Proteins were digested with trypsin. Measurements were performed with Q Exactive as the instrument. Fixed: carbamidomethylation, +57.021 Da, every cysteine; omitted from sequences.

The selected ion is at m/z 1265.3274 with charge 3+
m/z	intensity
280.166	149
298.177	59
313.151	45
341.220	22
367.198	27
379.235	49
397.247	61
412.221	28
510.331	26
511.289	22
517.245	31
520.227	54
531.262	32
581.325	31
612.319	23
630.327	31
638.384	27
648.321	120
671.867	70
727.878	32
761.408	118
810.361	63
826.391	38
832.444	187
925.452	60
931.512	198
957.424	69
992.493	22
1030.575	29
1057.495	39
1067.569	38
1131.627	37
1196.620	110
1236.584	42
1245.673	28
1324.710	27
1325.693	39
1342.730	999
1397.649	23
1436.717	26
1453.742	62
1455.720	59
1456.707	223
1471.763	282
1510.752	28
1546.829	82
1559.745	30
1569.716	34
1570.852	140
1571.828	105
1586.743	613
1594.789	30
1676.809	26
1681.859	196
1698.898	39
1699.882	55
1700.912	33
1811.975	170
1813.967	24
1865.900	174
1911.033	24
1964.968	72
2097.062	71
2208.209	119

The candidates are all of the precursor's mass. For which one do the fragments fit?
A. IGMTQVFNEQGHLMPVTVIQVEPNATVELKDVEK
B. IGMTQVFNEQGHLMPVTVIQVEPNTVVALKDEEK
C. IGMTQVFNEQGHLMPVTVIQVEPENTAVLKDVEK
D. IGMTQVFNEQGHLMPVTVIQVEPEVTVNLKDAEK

B, IGMTQVFNEQGHLMPVTVIQVEPNTVVALKDEEK. Tally of matched b and y ions: 14 for A, 20 for B, 13 for C and 13 for D.

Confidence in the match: 0.99
Peak identities:
280.166,PVT-H2O internal
298.177,PVT internal
313.151,PNT internal
341.220,VIQ internal
397.247,PVTV internal
412.221,PNTV internal
510.331,PVTVI internal
511.289,PNTVV internal
520.227,y4+
531.262,b5+
612.319,b6-H2O+
630.327,b6+
648.321,y5+
671.867,y12++
727.878,y13-NH3++
761.408,y6+
832.444,y7+
931.512,y8+
1030.575,y9+
1131.627,y10+
1245.673,y11+
1324.710,y12-H2O+
1325.693,y12-NH3+
1342.730,y12+
1453.742,y13-H2O+
1455.720,b13+
1471.763,y13+
1569.716,b14-NH3+
1570.852,y14+
1586.743,b14+
1681.859,y15-NH3+
1698.898,y15+
1811.975,y16+
1865.900,b17-H2O+
1911.033,y17+
1964.968,b18-H2O+
2208.209,y20+